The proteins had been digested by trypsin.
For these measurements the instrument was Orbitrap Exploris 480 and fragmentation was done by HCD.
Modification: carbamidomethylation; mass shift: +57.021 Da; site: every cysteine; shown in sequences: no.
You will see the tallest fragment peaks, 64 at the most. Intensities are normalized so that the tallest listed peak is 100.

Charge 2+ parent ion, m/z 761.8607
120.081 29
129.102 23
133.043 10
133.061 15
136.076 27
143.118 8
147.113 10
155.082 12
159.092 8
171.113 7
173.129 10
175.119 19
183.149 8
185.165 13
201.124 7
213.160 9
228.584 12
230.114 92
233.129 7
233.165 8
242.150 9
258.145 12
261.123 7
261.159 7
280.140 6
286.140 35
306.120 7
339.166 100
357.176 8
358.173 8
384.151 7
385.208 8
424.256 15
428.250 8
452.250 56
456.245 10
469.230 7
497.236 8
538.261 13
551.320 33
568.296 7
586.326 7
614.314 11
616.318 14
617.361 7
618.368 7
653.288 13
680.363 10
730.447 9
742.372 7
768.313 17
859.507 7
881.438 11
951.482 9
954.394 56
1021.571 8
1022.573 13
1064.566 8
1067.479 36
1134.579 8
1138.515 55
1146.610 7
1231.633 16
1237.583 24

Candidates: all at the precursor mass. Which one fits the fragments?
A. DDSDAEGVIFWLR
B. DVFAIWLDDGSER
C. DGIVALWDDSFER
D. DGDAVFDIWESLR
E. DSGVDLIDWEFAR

Selected: C, DGIVALWDDSFER.

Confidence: high
Matched peaks:
| m/z | ion |
|---|---|
| 954.394 | y7 |
| 1138.515 | y9 |
| 1067.479 | y8 |
| 286.140 | b3 |
| 551.320 | b6-H2O |
| 120.081 | imm. F |
| 1237.583 | y10 |
| 175.119 | y1 |
| 768.313 | y6 |
| 653.288 | y5 |
| 538.261 | y4 |
| 258.145 | a3 |
| 456.245 | b5 |
| 428.250 | a5 |
| 159.092 | imm. W |
| 385.208 | b4 |